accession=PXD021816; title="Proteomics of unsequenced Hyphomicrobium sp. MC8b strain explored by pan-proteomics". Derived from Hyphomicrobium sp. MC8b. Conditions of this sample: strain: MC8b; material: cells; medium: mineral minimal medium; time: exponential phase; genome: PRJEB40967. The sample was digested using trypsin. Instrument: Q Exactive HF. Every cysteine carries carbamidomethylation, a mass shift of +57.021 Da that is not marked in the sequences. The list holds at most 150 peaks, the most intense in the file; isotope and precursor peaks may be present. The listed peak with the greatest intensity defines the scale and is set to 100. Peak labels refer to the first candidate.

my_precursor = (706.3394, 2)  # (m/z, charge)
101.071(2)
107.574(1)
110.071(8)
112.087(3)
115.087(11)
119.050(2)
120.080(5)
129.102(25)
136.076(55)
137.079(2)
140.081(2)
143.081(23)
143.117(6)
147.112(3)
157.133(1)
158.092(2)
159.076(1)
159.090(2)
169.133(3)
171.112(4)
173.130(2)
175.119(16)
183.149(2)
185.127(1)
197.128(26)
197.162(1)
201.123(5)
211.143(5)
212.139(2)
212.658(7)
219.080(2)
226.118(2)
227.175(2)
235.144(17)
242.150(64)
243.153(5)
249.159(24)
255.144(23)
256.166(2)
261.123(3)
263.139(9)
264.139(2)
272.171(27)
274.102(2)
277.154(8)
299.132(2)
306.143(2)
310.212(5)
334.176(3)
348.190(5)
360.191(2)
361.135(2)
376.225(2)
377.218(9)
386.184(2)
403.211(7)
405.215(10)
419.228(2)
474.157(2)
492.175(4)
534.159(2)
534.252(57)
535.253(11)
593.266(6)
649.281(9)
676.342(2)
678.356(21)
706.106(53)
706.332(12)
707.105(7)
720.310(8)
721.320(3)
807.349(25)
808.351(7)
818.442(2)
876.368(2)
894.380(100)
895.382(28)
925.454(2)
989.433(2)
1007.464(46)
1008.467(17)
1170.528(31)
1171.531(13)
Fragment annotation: 112.087 [R-17 immonium], 115.087 [a2], 136.076 [Y immonium], 137.079 [Y immonium+i], 143.081 [b2], 143.117 [int. AV-28], 158.092 [y1-17], 159.076 [int. SA], 171.112 [int. AV], 175.119 [y1], 201.123 [int. IS], 235.144 [int. VY-28], 242.150 [b3], 243.153 [b3+i], 249.159 [int. YI-28], 255.144 [y2-17], 263.139 [int. VY], 272.171 [y2], 274.102 [int. SAD], 277.154 [int. YI], 334.176 [int. AVY], 361.135 [int. SSAD], 376.225 [int. VYI], 377.218 [a4], 386.184 [y3-17], 403.211 [y3], 405.215 [b4], 534.252 [y4], 535.253 [y4+i], 649.281 [y5], 720.310 [y6], 807.349 [y7], 808.351 [y7+i], 876.368 [y8-18], 894.380 [y8], 895.382 [y8+i], 1007.464 [y9], 1008.467 [y9+i], 1170.528 [y10], 1171.531 [y10+i]
Likeliest peptide: AAVYISSADMMPR (confident, 99%)
Error: +0.5 ppm
Matched intensity: 74%
Bond coverage: 11 of 12
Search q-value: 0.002
Neutral mass: 1410.664 Da
Order taken from the database: none